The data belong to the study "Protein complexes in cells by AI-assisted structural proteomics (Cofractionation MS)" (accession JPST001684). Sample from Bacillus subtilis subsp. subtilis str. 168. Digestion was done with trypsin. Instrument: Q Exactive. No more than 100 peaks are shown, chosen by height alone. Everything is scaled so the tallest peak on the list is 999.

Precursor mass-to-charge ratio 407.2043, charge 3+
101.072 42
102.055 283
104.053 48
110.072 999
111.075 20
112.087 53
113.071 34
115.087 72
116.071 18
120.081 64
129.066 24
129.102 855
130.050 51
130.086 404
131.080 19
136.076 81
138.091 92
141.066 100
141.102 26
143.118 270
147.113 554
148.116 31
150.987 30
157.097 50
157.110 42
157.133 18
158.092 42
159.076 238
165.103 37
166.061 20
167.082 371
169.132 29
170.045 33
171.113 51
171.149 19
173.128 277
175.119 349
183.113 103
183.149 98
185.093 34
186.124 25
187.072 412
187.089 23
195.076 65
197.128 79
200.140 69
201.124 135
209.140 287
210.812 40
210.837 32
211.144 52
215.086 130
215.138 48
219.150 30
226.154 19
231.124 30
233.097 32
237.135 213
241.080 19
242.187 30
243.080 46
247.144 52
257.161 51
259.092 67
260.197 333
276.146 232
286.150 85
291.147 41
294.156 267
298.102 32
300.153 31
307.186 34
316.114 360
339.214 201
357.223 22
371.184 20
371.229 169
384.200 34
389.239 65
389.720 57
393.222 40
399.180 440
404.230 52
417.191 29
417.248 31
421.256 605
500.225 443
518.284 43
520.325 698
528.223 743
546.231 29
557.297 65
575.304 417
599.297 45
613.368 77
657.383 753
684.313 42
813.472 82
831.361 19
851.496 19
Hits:
1) EMREVGEEIK - confident, 99%
Molecular formula: C50H86N14O19S | Precursor mass error: -0.3 ppm | Intensity explained: 35% | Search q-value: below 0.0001 | Protein match: Serine--tRNA ligase (serS, P37464) | Protein's organism: Bacillus subtilis | Neutral mass: 1218.591 Da | Order not fixed by the main ion series: E1-R3
Interpreted peaks: 147.113 -> y1 +K, 260.197 -> y2 +I, 389.239 -> y3 +E, 518.284 -> y4 +E, 575.304 -> y5 +G, 417.191 -> b3 +EMR, 546.231 -> b4 +E, 831.361 -> b7 +VGE, 129.102 -> y1-H2O, 130.086 -> y1-NH3, 242.187 -> y2-H2O, 371.229 -> y3-H2O, 557.297 -> y5-H2O, 243.080 -> b2-H2O, 399.180 -> b3-H2O, 528.223 -> b4-H2O, 684.313 -> b6-H2O, 102.055 -> a1, 233.097 -> a2, 298.102 -> internal-GEE-H2O, 316.114 -> internal-GEE, 104.053 -> M immonium, 112.087 -> R-NH3 immonium, 148.116 -> y1 isotope